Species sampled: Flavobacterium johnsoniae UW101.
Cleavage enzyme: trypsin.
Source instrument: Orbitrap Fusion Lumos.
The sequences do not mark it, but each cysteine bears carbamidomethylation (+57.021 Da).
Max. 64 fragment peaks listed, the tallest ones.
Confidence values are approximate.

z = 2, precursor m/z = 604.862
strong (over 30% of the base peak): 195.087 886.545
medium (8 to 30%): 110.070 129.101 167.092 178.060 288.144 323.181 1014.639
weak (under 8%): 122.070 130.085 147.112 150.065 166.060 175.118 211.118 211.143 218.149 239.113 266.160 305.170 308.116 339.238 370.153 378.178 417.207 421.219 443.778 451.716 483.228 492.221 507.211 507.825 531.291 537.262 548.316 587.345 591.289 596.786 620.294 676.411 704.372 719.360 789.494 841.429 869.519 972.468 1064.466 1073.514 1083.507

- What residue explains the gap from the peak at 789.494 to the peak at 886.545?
  Here the gap is 97.051, a match for proline (P) with its residue mass of 97.053.

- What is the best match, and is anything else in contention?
  GHKPIKPYLR (confident, 99%)

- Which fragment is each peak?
  imm H = 110.07, a2 = 167.09, y1 = 175.12, b2 = 195.09, int(PI) = 211.14, int(HK) = 266.16, b3-H2O = 305.17, b3 = 323.18, int(KPI) = 339.24, y7++ = 443.78, y8++ = 507.83, y4-NH3 = 531.29, y4 = 548.32, y5 = 676.41, y6 = 789.49, y7-NH3 = 869.52, y7 = 886.55, y8 = 1014.64
Likely co-fragmented peptide: HTMHIVNCAK (2+), giving y1 = 147.11, y2 = 218.15, b2 = 239.11, b3 = 370.15, y3 = 378.18, y4 = 492.22, b4 = 507.21, y5 = 591.29, b5 = 620.29, y6 = 704.37, b6 = 719.36, y7 = 841.43, y8 = 972.47, b9 = 1064.47, y9 = 1073.51